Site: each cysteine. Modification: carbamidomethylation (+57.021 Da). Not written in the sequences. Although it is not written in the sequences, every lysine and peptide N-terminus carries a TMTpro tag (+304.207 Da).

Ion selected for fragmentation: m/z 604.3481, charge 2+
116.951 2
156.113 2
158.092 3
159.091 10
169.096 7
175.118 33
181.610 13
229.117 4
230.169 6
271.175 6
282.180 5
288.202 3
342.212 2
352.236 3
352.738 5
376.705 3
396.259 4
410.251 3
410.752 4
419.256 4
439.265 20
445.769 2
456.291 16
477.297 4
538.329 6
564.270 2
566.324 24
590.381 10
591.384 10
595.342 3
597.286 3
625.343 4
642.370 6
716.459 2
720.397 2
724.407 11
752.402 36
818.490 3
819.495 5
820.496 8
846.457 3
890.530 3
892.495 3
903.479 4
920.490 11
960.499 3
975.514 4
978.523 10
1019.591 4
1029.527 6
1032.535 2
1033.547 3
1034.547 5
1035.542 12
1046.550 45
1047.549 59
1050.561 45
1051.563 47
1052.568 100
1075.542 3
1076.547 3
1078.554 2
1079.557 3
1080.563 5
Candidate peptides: {"GGFWPALR": "99%"}
PTMs: only the fixed ones; Molecular formula: C52[13C]7H87N13[15N]2O12; Calculated mass: 1206.6834 Da; Precursor mass error: -1.5 ppm; Bonds covered: 6 of 7; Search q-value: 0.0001; Protein: Peroxisomal membrane protein 2 (PXMP2, Q9NR77); Protein's organism: Homo sapiens; Observed mass: 1206.682 Da; Residues the ladder does not order: P5-A6
What each peak is:
* 158.092 = y1-NH3+
* 159.091 = immonium W
* 175.118 = y1+
* 271.175 = y2-NH3+
* 282.180 = internal-PAL
* 288.202 = y2+
* 342.212 = y3-NH3+
* 419.256 = b2+
* 439.265 = y4-NH3+
* 456.291 = y4+
* 538.329 = a3+
* 566.324 = b3+
* 595.342 = prec-H2O++
* 625.343 = y5-NH3+
* 642.370 = y5+
* 724.407 = a4+
* 752.402 = b4+
* 846.457 = y7+
* 892.495 = a6+
* 920.490 = b6+

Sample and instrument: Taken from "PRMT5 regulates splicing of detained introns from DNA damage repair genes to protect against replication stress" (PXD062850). Source species: Homo sapiens. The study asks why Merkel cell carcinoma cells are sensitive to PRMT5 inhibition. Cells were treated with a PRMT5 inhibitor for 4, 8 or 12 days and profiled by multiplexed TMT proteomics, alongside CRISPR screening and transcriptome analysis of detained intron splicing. Proteolysis: trypsin. Fragmentation by HCD; spectra measured on Orbitrap Eclipse.